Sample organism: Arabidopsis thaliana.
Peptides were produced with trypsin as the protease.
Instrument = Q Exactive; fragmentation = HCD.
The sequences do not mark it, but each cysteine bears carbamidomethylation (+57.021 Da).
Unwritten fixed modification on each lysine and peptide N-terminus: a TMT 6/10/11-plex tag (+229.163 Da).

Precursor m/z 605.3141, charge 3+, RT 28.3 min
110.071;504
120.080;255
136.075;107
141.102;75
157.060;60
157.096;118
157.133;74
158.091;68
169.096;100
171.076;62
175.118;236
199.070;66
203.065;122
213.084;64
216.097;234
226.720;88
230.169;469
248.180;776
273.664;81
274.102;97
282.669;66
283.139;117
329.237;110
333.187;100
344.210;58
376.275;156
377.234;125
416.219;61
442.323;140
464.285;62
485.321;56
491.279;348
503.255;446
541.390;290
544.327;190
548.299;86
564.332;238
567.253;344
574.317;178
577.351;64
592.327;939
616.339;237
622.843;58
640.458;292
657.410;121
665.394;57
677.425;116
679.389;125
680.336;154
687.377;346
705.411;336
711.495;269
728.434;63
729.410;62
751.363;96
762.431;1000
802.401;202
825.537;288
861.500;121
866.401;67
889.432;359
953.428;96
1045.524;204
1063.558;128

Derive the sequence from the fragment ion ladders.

The neutral mass calculated from the precursor m/z 605.3141 and charge 3+ is 1812.920 Da.

The y series goes from the C-terminus, and its starting value is water plus a proton (19.018):
y1 175.118: +156.100 = R
y3 333.187: +158.069 = possibly A + S, or G + T (order not shown)
y5 567.253: +234.066 = possibly M(+15.99) + S (order not shown)
y6 680.336: +113.083 = L/I
y 866.401: +186.065 = possibly W, or A + D, or E + G (order not shown)
y 953.428: +87.027 = S
From the final y ion to the full peptide (MH+): 860.50 = unidentified residues

b ions in order from the N-terminus, measured from a proton (1.007):
b1 377.234: +376.227 = F with the terminal +229.16
b2 491.279: +114.045 = N
b3 592.327: +101.048 = T
b4 705.411: +113.084 = L/I
b5 762.431: +57.020 = G
b6 861.500: +99.069 = V
b8 1063.558: +202.058 = possibly A + M, or D + S (order not shown)

Between the cleavages of b 1063.558 and y 866.401, by the precursor mass: 115.02 = D
Between the cleavages of b 1063.558 and y 680.336, by the precursor mass: 71.04 = A

From these steps alone: FNTLGVSDAL(234.066 Da)(158.069 Da)R. L stands for leucine or isoleucine, which have the same mass.

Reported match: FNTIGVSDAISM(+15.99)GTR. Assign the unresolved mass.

SM(+15.99) accounts for the 234.066 gap (calc. 234.067).
GT accounts for the 158.069 gap (calc. 158.069).
Its calculated mass is 1812.924 Da, and the precursor gives 1812.920.

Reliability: 99%
Identified fragments: 175.118 [y1 +R] | 333.187 [y3 +GT] | 567.253 [y5 +SM(+15.99)] | 680.336 [y6 +I] | 866.401 [y8 +DA] | 953.428 [y9 +S] | 377.234 [b1 +F] | 491.279 [b2 +N] | 592.327 [b3 +T] | 705.411 [b4 +I] | 762.431 [b5 +G] | 861.500 [b6 +V] | 1063.558 [b8 +SD] | 158.091 [y1-NH3] | 416.219 [y4-CH4SO] | 503.255 [y5-CH4SO] | 616.339 [y6-CH4SO] | 687.377 [y7-CH4SO] | 802.401 [y8-CH4SO] | 889.432 [y9-CH4SO] | 1045.524 [y11-CH4SO] | 574.317 [b3-H2O] | 564.332 [a3] | 677.425 [a4] | 157.096 [int GV] | 203.065 [int SD] | 216.097 [int NT] | 274.102 [int SDA] | 120.080 [Imm-F] | 230.169 [whole tag]